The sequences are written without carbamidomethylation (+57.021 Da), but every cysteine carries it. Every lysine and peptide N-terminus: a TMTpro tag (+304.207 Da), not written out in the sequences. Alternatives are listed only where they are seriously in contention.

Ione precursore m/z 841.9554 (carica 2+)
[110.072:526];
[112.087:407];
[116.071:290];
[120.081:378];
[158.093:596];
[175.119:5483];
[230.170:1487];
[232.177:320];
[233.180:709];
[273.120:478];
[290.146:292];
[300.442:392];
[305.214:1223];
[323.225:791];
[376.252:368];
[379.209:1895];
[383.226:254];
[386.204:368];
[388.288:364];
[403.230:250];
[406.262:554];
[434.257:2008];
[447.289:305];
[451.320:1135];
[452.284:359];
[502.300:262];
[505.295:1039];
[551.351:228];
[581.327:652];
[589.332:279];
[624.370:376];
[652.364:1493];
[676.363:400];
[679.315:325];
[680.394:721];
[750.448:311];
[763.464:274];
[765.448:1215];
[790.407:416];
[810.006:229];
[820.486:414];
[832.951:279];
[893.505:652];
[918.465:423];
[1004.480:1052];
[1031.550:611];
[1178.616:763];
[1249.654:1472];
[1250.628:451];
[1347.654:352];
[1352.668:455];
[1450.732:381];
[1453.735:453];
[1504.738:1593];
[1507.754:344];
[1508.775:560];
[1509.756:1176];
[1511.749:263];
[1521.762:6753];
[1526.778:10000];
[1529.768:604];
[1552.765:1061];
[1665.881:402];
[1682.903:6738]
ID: EAFLQNSSVLDR
How sure: confident
Matched intensity: 43% | Organism: Homo sapiens
Matched peaks:
[110.072:526] (?);
[112.087:407] (imm(R-NH3));
[116.071:290] (?);
[120.081:378] (imm(F));
[158.093:596] (y1-NH3);
[175.119:5483] (y1);
[230.170:1487] (?);
[232.177:320] (?);
[233.180:709] (?);
[273.120:478] (y2-NH3);
[290.146:292] (y2);
[300.442:392] (?);
[305.214:1223] (intact tag);
[323.225:791] (?);
[376.252:368] (?);
[379.209:1895] (?);
[383.226:254] (?);
[386.204:368] (y3-NH3);
[388.288:364] (?);
[403.230:250] (y3);
[406.262:554] (a1);
[434.257:2008] (b1);
[447.289:305] (?);
[451.320:1135] (?);
[452.284:359] (?);
[502.300:262] (y4);
[505.295:1039] (b2);
[551.351:228] (?);
[581.327:652] (?);
[589.332:279] (y5);
[624.370:376] (a3);
[652.364:1493] (b3);
[676.363:400] (y6);
[679.315:325] (?);
[680.394:721] (?);
[750.448:311] (?);
[763.464:274] (?);
[765.448:1215] (b4);
[790.407:416] (y7);
[810.006:229] (?);
[820.486:414] (?);
[832.951:279] (precursor-H2O++);
[893.505:652] (b5);
[918.465:423] (y8);
[1004.480:1052] (?);
[1031.550:611] (y9);
[1178.616:763] (y10);
[1249.654:1472] (y11);
[1250.628:451] (?);
[1347.654:352] (?);
[1352.668:455] (?);
[1450.732:381] (?);
[1453.735:453] (?);
[1504.738:1593] (?);
[1507.754:344] (?);
[1508.775:560] (?);
[1509.756:1176] (?);
[1511.749:263] (?);
[1521.762:6753] (?);
[1526.778:10000] (?);
[1529.768:604] (?);
[1552.765:1061] (?);
[1665.881:402] (?);
[1682.903:6738] (precursor)

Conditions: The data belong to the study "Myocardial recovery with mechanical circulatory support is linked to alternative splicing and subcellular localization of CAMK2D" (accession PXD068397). The sample analysed here came from Homo sapiens. Proteins were subjected to digestion with trypsin. Instrument | Q Exactive HF-X. Note that fragments of known charge are reported as if singly charged.